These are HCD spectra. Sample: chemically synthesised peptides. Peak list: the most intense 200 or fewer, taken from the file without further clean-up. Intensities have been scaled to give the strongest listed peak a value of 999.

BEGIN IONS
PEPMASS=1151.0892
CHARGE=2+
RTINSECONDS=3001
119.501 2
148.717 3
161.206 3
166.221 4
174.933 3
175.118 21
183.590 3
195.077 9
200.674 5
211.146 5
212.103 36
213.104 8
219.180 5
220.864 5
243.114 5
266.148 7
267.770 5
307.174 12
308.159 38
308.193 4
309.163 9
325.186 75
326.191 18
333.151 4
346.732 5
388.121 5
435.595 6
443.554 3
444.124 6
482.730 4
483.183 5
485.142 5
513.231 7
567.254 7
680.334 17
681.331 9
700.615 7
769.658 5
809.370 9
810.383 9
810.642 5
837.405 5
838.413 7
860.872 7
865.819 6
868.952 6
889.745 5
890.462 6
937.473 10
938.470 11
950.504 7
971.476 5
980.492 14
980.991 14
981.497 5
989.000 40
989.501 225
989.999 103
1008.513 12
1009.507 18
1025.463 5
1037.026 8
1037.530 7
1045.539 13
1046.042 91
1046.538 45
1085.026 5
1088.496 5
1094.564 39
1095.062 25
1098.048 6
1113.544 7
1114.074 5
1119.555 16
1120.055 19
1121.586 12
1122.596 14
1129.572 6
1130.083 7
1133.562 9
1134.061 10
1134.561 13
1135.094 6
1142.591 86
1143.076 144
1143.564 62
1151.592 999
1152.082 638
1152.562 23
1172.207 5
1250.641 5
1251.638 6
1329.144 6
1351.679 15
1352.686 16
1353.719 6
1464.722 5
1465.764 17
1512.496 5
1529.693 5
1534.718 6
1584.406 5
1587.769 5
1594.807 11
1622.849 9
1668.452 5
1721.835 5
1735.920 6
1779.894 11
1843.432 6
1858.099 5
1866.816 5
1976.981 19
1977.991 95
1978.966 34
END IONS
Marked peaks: y1 +R (175.118), y4 +NYD (567.254), y5 +L (680.334), y6 +E (809.370), y7 +K (937.473), y8 +A (1008.513), y9 +I (1121.586), y10 +E (1250.641), y11 +T (1351.679), y14 +QEI (1721.835), y17 +PTG (1976.981), y17++ (989.000), y18++ +L (1045.539), b2 +NP (212.103), b3 +L (325.186), b8 (837.405), b9 +I (950.504), y17-NH3++ (980.492), y18-NH3++ (1037.026), b2-NH3 (195.077), b3-H2O (307.174), b3-NH3 (308.159), precursor-NH3++ (1142.591), int PLP (308.193), int PTGQE (513.231), b2 iso1 (213.104), b3-NH3 iso1 (309.163), b3 iso1 (326.191), y5 iso1 (681.331), y7 iso1 (938.470), y17-NH3++ iso1 (980.991), y17-NH3++ iso2 (981.497), y18-NH3++ iso1 (1037.530), y9 iso1 (1122.596), y10 iso1 (1251.638), y11 iso1 (1352.686)
Candidate: NPLPTGQEITEIAKELNYDR
How sure: 99%
Mods: none | Theoretical neutral mass: 2300.1648 Da | Error: -0.4 ppm | Bond coverage: 13 of 19 | Observed mass: 2300.164 Da